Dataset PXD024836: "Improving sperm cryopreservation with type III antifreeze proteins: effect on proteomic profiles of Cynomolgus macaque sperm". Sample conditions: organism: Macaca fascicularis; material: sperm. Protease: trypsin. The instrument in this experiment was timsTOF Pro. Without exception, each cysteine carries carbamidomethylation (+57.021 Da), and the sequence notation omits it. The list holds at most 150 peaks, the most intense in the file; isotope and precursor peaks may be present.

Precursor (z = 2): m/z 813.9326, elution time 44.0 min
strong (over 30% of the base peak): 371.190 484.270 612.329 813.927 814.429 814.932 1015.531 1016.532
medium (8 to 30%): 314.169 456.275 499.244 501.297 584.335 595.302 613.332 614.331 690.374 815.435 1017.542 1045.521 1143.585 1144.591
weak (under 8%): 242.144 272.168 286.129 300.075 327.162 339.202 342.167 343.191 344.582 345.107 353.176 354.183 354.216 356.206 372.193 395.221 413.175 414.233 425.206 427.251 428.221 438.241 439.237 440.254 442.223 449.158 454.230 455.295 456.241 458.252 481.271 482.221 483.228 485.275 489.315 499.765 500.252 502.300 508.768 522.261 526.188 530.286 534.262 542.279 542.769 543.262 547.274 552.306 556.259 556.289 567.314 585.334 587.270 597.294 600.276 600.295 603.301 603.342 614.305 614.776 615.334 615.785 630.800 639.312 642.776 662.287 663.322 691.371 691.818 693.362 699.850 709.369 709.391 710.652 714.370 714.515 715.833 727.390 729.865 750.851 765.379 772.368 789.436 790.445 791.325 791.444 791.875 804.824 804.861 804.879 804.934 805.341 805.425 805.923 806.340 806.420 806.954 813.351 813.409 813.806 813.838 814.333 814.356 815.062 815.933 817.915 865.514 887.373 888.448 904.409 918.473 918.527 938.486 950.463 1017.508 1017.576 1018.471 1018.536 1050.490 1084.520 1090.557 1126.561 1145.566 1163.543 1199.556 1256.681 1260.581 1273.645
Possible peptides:
1) LGAELQPEVSDTVLR	near certain, 99%
Mods: none
Calculated monoisotopic mass: 1625.8625 Da
Precursor error: -7.3 ppm
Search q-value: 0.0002
Measured neutral mass: 1625.851 Da
Marked peaks: {"1015.531": "y9", "813.927": "precursor++", "814.429": "precursor++ iso1", "612.329": "b6", "1016.532": "y9 iso1", "814.932": "precursor++ iso2", "371.190": "b4", "484.270": "b5", "690.374": "y6", "613.332": "b6 iso1", "1017.542": "y9 iso2", "1143.585": "y10", "815.435": "precursor++ iso3", "1144.591": "y10 iso1", "584.335": "a6", "456.275": "a5", "595.302": "b6-NH3", "614.331": "b6 iso2", "314.169": "int AEL", "805.425": "precursor-NH3++", "485.275": "b5 iso1", "372.193": "b4 iso1", "585.334": "a6 iso1", "789.436": "y7", "353.176": "b4-H2O", "691.371": "y6 iso1", "242.144": "b3", "603.342": "y5", "806.420": "precursor-NH3++ iso2", "805.923": "precursor-NH3++ iso1", "918.473": "y8", "709.391": "b7", "442.223": "int AELQ", "1126.561": "y10-NH3", "1256.681": "y11", "395.221": "y7++", "790.445": "y7 iso1", "615.334": "b6 iso3", "804.934": "precursor-H2O++", "693.362": "y12++", "354.183": "b4-H2O iso1", "499.765": "y9-NH3++"}